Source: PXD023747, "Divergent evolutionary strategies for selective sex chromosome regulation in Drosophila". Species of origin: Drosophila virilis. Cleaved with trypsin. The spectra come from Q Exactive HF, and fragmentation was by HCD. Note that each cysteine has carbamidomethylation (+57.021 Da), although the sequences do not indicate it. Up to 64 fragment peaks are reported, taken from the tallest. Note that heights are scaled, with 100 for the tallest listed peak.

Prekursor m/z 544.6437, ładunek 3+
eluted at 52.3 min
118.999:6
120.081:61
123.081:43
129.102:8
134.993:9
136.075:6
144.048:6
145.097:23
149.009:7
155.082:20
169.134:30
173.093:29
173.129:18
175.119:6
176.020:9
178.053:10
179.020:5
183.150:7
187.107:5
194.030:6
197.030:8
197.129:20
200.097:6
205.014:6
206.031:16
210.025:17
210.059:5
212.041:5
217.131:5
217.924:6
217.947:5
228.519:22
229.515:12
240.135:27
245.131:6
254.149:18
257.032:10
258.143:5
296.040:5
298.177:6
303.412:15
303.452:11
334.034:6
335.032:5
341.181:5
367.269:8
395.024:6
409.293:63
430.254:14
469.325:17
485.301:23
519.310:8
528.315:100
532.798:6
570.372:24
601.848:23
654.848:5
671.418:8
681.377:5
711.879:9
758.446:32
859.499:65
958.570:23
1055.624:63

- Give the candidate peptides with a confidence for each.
  ATVSAFPVTSTPVKAR
Match confidence: firm, 99%

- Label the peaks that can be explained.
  {"175.119": "y1 +R", "570.372": "y5", "671.418": "y6 +T", "758.446": "y7 +S", "859.499": "y8 +T", "430.254": "y8++", "958.570": "y9 +V", "1055.624": "y10 +P", "528.315": "y10++", "601.848": "y11++ +F", "173.093": "b2 +AT", "519.310": "y10-H2O++", "155.082": "b2-H2O", "254.149": "b3-H2O", "341.181": "b4-H2O", "145.097": "a2", "169.134": "PV-CO internal", "187.107": "VS internal", "197.129": "PV internal", "240.135": "VSA-H2O internal", "258.143": "VSA internal", "298.177": "PVT internal", "120.081": "F immonium"}

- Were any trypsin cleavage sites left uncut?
  Cleavage was missed after K14, for a total of 1.

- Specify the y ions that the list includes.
  y1, y5, y6, y7, y8, y9, y10 and y11.

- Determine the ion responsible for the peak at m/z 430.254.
  The identity of the m/z 430.254 peak is y8++: the last 8 residues (TSTPVKAR), charge 2+.

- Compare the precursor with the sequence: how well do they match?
  The error is +3.1 ppm relative to the theoretical m/z of 544.6420.